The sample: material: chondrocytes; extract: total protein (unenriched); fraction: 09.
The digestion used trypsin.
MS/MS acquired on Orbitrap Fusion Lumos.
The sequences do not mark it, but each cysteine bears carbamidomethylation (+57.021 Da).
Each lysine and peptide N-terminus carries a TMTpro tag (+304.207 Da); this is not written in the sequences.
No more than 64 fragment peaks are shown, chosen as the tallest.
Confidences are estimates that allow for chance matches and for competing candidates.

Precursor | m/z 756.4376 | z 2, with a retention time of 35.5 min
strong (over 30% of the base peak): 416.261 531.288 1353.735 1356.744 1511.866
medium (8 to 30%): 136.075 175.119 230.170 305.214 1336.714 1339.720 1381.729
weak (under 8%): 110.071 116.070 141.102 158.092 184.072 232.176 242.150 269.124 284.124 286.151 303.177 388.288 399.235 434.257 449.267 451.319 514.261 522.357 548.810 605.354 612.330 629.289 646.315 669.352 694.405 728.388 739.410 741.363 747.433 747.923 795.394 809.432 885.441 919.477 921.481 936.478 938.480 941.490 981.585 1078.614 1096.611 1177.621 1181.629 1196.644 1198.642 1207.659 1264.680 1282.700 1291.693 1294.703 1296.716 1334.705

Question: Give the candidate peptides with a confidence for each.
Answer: EKDDIQR
P(correct): 99%

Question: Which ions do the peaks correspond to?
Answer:
| m/z | ion |
|---|---|
| 158.09 | y1-NH3 |
| 175.12 | y1 |
| 286.15 | y2-NH3 |
| 303.18 | y2 |
| 305.21 | whole tag |
| 399.24 | y3-NH3 |
| 416.26 | y3 |
| 434.26 | b1 |
| 514.26 | y4-NH3 |
| 531.29 | y4 |
| 548.81 | b4++ |
| 605.35 | b5++ |
| 629.29 | y5-NH3 |
| 646.32 | y5 |
| 747.43 | precursor-H2O++ |
| 747.92 | precursor-NH3++ |
| 981.59 | b3 |
| 1078.61 | y6 |
| 1096.61 | b4 |
| 1511.87 | precursor |

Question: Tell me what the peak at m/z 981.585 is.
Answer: The ion b3 accounts for m/z 981.585: the first 3 residues (EKD), charge 1+.

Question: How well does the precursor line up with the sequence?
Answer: The calculated value is m/z 756.4373, and the resulting error is +0.4 ppm.

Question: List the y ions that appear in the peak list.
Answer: y1, y2, y3, y4, y5 and y6.